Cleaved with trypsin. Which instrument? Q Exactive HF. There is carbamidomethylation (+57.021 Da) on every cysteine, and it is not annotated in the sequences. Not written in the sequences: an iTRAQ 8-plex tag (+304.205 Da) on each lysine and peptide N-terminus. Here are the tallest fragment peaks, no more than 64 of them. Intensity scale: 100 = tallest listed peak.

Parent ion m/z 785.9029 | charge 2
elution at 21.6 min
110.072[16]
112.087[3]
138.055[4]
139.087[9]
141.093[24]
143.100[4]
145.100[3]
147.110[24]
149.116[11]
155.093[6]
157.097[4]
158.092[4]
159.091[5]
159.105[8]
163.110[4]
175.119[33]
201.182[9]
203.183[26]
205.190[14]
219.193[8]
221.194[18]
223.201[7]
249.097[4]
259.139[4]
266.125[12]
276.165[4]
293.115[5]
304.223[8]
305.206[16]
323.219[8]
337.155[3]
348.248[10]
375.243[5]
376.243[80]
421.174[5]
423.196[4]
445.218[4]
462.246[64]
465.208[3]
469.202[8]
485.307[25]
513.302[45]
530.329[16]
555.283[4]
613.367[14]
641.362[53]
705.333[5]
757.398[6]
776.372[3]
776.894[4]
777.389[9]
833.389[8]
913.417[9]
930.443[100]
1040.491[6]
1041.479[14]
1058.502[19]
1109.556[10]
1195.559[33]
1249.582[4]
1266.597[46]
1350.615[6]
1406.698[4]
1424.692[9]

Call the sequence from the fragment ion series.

For precursor m/z 785.9029 and charge 2+: neutral mass 1569.791 Da.

Stepping through the y ions from the C-terminus, beginning from water plus a proton (19.018):
y1 175.119: +156.101 = R
y2 276.165: +101.046 = T
y3 462.246: +186.081 = W
y? 705.333: +243.087 = a gap that fits D + Q, or E + N, or G + W (order open)
y? 776.372: +71.039 = A
y? 833.389: +57.017 = G
y? 930.443: +97.054 = P
y? 1058.502: +128.059 = Q
y? 1195.559: +137.057 = H
MH+ exceeds the last y ion by 375.24, corresponding to A with the terminal +304.21

Here is the b series, read from the N-terminus and starting from a proton (1.007):
b1 376.243: +375.236 = A with the terminal +304.21
b2 513.302: +137.059 = H
b3 641.362: +128.060 = Q
b? 1109.556: +468.194 = unidentified residues
From the end of the b ladder to the whole peptide (MH+, less water): 443.23 = unidentified residues

That gives AHQPGA<gap 243.087>WTR; these steps do not settle the rest.

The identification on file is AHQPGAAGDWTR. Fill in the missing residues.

- AGD: calculated 243.086, observed 243.087
Whole peptide: calculated 1569.795 Da, measured 1569.791.

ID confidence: firm
Fragment ions: {"y(1)": 175.12, "y(2)": 276.17, "y(3)": 462.25, "y(6)": 705.33, "y(7)": 776.37, "y(8)": 833.39, "y(9)": 930.44, "y(10)": 1058.50, "y(11)": 1195.56, "b(1)": 376.24, "b(2)": 513.30, "b(3)": 641.36, "b(9)": 1109.56, "b(9)²⁺": 555.28, "y(1)-NH3": 158.09, "y(2)-NH3": 259.14, "y(3)-NH3": 445.22, "y(9)-NH3": 913.42, "y(10)-H2O": 1040.49, "y(10)-NH3": 1041.48, "a(1)": 348.25, "a(2)": 485.31, "a(3)": 613.37, "precursor-H2O²⁺": 776.89, "precursor-NH3²⁺": 777.39, "int HQ": 266.13, "int PGAAGD": 469.20, "Imm-H": 110.07, "Imm-R-NH3": 112.09, "Imm-W": 159.09}